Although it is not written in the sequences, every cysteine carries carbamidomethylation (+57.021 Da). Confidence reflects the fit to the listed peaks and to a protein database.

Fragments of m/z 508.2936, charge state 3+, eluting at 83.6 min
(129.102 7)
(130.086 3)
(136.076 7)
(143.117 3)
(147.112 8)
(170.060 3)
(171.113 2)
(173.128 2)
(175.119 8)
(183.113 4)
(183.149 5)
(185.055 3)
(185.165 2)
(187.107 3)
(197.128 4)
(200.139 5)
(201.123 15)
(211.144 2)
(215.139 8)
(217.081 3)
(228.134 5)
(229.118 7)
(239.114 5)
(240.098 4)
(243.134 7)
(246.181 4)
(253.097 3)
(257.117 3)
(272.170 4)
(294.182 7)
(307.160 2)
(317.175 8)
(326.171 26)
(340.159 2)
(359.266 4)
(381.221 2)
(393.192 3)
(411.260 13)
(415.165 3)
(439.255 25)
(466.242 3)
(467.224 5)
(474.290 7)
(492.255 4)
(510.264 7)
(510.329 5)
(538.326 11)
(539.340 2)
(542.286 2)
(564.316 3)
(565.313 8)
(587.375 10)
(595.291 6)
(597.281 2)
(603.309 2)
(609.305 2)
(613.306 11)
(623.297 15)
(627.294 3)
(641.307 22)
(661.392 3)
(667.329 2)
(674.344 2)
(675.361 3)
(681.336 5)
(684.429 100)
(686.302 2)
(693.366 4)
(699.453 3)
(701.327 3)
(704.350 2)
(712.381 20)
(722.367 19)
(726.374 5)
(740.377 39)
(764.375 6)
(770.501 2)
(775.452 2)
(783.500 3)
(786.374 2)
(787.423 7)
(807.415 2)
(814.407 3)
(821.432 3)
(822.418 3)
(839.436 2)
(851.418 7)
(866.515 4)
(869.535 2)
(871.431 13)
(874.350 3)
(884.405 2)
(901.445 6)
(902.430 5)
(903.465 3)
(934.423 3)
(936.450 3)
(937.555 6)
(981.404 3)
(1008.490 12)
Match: GLTHTMVVPLDLVK (probable, 85%) or GITHTMVVPLDLVK (outside chance, 15%)
The I/L forms fit the peaks equally well.
Calculated mass: 1521.8589 Da | Matched intensity: 51% | Bonds covered: 10 of 13 | Precursor neutral mass: 1521.859 Da | Specificity: one end was not made by the enzyme | Order taken from the database: G1-L2, T3-T5
Ions assigned (first sequence): y(1)-H2O 129.102, y(1)-NH3 130.086, a(2) 143.117, y(1) 147.112, b(2) 171.113, y(2) 246.181, internal PLD 326.171, internal THT 340.159, y(3) 359.266, internal PLDL 439.255, y(4) 474.290, b(5)-H2O 492.255, b(5) 510.264, internal PLDLV 538.326, y(5) 587.375, b(6)-H2O 623.297, b(6) 641.307, y(6) 684.429, a(7) 712.381, b(7)-H2O 722.367, b(7) 740.377, y(7) 783.500, b(8)-H2O 821.432, b(8) 839.436

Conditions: Conditions of this sample: organism: Cuerna striata; material: spermatostyles (pooled from several males); extract: SDS-PAGE gel slice, in-gel tryptic digest; fraction: gel slice 2. The proteins underwent trypsin digestion. These spectra were measured on Orbitrap Fusion Lumos.